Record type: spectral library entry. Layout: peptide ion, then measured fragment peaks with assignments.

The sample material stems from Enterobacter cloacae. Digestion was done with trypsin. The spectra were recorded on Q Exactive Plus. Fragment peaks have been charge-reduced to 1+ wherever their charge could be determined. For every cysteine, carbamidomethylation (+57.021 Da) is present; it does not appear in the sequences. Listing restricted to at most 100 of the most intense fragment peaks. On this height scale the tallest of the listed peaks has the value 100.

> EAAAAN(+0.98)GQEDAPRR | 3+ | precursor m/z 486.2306
101.072 1 immonium Q
102.056 5 a1
110.072 2
112.088 2 immonium R-NH3
115.087 8 internal AA-CO
120.081 2
127.087 1
129.103 3
143.082 11 internal AA
143.118 2
147.113 2
155.082 8
157.109 1 y1-H2O
161.093 2
169.097 1 internal AP
173.093 14 a2
175.119 14 y1
183.077 7 b2-H2O
186.088 2 internal GQ
201.087 11 b2
213.089 1
214.120 2 internal AAA
226.119 10
254.114 19 b3-H2O
257.161 2
272.123 5 b3
275.173 2
297.157 11
301.115 2 internal N(+0.98)GQ
325.151 15 b4-H2O
343.162 1 b4
343.209 2
350.948 2
364.177 1
392.998 1
396.192 1 b5-H2O
411.247 3 y3-NH3
428.274 2 y3
429.886 1
433.198 1
433.691 1
482.287 3 y4-NH3
499.310 46 y4
499.741 2
513.242 3 y9-H2O 2+
545.186 3
548.760 4 y10-H2O 2+
584.276 1 y11-H2O 2+
597.312 3 y5-NH3
614.335 2 y5
614.339 2
616.220 5
630.319 1
664.324 2 y13 2+
687.258 1
726.347 4
743.375 3 y6
758.291 1
868.391 1
869.366 1
871.438 2 y7
925.421 5
928.463 100 y8
955.393 4
1026.463 14 y9-NH3
1043.489 95 y9
1097.504 6 y10-NH3
1114.527 86 y10
1185.563 31 y11
1256.601 26 y12
Reliability: 0.99